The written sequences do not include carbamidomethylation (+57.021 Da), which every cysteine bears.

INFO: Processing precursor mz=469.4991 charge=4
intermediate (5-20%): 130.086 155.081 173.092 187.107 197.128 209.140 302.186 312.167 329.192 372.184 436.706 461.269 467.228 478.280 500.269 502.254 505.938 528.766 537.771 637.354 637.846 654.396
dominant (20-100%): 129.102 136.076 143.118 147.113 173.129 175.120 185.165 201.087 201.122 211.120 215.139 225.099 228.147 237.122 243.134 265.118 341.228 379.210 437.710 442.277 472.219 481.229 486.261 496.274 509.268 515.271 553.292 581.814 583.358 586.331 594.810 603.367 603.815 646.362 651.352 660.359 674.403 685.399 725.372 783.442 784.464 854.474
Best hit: ARLELAEAHNTIHSLEA 99%
Molecular formula: C80H131N25O27; Calculated mass: 1873.9646 Da; Backbone bonds with an ion: 12 of 16; Neutral mass: 1873.967 Da; Specificity: one end was not made by the enzyme; Order not shown by the fragments: A1-R2, E4-L5, L15-A17
Matched peaks:
- y2-H2O, 201.087
- b2-NH3, 211.120
- b2, 228.147
- b3, 341.228
- int. HSLE, 467.228
- b13+++, 486.261
- b9++, 496.274
- y9-H2O++, 502.254
- b14+++, 515.271
- y10-H2O++, 537.771
- b10++, 553.292
- b5, 583.358
- b11-H2O++, 594.810
- b11++, 603.815
- y6-H2O, 651.352
- b6, 654.396
- b12++, 660.359
- b7, 783.442
- b8, 854.474

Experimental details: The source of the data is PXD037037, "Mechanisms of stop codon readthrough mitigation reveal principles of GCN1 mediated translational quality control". The study's record names Caenorhabditis elegans and Homo sapiens. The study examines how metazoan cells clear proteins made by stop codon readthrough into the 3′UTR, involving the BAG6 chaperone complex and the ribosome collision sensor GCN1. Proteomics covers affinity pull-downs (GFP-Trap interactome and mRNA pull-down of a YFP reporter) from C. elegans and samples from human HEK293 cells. Proteolytic enzyme: trypsin. Fragmentation: HCD; instrument: Q Exactive HF.